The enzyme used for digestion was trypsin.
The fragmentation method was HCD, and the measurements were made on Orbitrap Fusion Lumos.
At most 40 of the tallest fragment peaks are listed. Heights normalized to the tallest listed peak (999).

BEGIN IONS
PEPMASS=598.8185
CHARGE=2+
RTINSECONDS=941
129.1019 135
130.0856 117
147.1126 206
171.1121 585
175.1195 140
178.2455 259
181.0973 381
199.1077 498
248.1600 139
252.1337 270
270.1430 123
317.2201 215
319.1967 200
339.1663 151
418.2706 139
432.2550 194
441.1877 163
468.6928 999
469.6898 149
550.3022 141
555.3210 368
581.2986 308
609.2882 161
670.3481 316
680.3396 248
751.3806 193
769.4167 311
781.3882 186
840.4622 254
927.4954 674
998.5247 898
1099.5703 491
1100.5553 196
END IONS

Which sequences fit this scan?
PTASAVDHVATK
P(correct): 0.99

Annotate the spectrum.
147.1126 is y1 +K | 248.1600 is y2 +T | 319.1967 is y3 +A | 418.2706 is y4 +V | 555.3210 is y5 +H | 670.3481 is y6 +D | 769.4167 is y7 +V | 840.4622 is y8 +A | 927.4954 is y9 +S | 998.5247 is y10 +A | 1099.5703 is y11 +T | 199.1077 is b2 +PT | 270.1430 is b3 +A | 129.1019 is y1-H2O | 130.0856 is y1-NH3 | 181.0973 is b2-H2O | 252.1337 is b3-H2O | 339.1663 is b4-H2O | 171.1121 is a2

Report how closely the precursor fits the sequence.
The calculated m/z comes out at 598.8171, for an error of +2.3 ppm.

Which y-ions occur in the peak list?
y1, y2, y3, y4, y5, y6, y7, y8, y9, y10 and y11.

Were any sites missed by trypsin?
There are none.

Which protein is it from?
Uncharacterized protein (I4F81_012622, A0ACC3CJL4, Pyropia yezoensis), residues 349 to 360.